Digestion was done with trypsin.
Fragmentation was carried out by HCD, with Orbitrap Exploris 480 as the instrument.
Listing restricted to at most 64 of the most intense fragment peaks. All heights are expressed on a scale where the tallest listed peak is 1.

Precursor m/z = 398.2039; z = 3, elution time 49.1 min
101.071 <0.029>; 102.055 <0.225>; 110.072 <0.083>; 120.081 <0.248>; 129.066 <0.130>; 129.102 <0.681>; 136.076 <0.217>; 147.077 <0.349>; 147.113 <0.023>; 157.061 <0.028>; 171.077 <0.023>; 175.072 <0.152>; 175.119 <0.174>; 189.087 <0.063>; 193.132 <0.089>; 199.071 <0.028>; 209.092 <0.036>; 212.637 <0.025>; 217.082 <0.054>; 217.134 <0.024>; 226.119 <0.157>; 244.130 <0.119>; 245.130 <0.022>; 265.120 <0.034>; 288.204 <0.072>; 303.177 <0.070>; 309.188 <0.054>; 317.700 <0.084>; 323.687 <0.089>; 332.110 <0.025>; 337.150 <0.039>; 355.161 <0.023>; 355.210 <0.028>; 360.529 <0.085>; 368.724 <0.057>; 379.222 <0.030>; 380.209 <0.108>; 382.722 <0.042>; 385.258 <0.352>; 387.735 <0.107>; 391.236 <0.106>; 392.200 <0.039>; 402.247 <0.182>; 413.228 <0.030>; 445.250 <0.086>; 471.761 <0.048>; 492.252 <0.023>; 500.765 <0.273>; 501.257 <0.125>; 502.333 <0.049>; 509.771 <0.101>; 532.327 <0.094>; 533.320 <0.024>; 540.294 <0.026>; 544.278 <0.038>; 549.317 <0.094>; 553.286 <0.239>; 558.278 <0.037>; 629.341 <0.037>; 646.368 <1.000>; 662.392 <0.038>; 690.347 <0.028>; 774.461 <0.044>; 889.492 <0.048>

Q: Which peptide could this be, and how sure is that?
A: SSEDKPFNLR
Match confidence: confident

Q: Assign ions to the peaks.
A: 102.06 is Imm-E | 120.08 is Imm-F | 147.08 is a(2) | 157.06 is b(2)-H2O | 175.07 is b(2) | 175.12 is y(1) | 189.09 is internal SE-CO | 199.07 is internal SE-H2O | 217.08 is internal SE | 217.13 is internal PF-CO | 244.13 is internal DK | 245.13 is internal PF | 265.12 is b(5)-H2O²⁺ | 288.20 is y(2) | 323.69 is y(5)²⁺ | 332.11 is internal SED | 379.22 is y(6)-NH3²⁺ | 387.74 is y(6)²⁺ | 392.20 is prec-H2O³⁺ | 402.25 is y(3) | 445.25 is y(7)²⁺ | 500.77 is y(8)-H2O²⁺ | 501.26 is y(8)-NH3²⁺ | 509.77 is y(8)²⁺ | 544.28 is y(9)-H2O²⁺ | 549.32 is y(4) | 553.29 is y(9)²⁺ | 629.34 is y(5)-NH3 | 646.37 is y(5) | 774.46 is y(6) | 889.49 is y(7)